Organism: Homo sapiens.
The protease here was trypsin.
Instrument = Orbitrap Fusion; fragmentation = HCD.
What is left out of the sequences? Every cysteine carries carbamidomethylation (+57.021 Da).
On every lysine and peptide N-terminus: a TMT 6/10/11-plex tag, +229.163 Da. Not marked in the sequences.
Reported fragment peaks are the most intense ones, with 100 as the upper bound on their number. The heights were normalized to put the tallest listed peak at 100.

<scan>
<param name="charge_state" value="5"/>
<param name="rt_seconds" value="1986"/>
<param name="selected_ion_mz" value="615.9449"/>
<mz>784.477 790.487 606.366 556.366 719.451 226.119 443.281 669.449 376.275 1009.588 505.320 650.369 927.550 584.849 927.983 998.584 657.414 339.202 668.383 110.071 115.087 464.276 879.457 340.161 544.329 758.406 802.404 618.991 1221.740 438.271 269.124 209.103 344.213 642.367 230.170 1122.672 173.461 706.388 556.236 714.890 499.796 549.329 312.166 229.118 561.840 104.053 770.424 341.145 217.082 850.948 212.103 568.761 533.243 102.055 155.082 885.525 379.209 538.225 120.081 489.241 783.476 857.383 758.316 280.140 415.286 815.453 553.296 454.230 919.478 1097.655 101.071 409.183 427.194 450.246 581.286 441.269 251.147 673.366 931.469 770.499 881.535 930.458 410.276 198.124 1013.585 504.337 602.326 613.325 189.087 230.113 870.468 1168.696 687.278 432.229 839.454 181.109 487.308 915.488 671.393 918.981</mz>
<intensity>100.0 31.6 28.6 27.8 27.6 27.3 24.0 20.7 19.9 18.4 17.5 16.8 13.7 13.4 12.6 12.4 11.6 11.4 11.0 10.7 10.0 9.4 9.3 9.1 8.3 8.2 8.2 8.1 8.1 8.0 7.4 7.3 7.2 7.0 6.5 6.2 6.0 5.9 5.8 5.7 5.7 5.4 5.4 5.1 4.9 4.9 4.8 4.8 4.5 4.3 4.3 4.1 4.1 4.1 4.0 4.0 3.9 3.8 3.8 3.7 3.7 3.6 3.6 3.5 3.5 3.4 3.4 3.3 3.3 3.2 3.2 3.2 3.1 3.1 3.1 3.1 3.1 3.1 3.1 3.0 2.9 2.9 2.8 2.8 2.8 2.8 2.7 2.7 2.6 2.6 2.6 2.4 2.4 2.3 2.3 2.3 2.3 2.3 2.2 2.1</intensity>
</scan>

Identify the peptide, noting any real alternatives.
  NVLLDPQLVPGGGASEMAVAHALTEK, confident, 99%

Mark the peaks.
mz,ion
376.275,y1
505.320,y2
606.366,y3
719.451,y4
790.487,y5
927.550,y6
464.276,y6^2
998.584,y7
499.796,y7^2
1097.655,y8
549.329,y8^2
1168.696,y9
584.849,y9^2
650.369,y10^2
714.890,y11^2
758.406,y12^2
850.948,y15^2
879.457,y16^2
927.983,y17^2
618.991,y17^3
344.213,b1
443.281,b2
556.366,b3
669.449,b4
784.477,b5
881.535,b6
1009.588,b7
1122.672,b8
1221.740,b9
487.308,y2-H2O
918.981,y17-H2O^2
919.478,y17-NH3^2
415.286,a2
155.082,int(PG)
181.109,int(AH-CO)
189.087,int(SE-CO)
198.124,int(PQ-CO)
209.103,int(AH)
212.103,int(PGG)
217.082,int(SE)
226.119,int(PQ)
229.118,int(LD)
269.124,int(PGGG)
280.140,int(AHA)
339.202,int(PQL)
340.161,int(PGGGA)
341.145,int(DPQ)
379.209,int(AVAH)
427.194,int(PGGGAS)
438.271,int(PQLV)
441.269,int(VLLD)
454.230,int(LDPQ)
101.071,immonium Q
102.055,immonium E
104.053,immonium M
110.071,immonium H
230.170,cleaved tag

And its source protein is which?
T-complex protein 1 subunit gamma (CCT3, P49368), residues 400 to 425.

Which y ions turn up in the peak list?
y1, y2, y3, y4, y5, y6, y7, y8, y9, y10, y11, y12, y15, y16 and y17.

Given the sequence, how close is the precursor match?
Expected m/z 615.9441; deviation +1.3 ppm.

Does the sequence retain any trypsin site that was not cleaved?
No.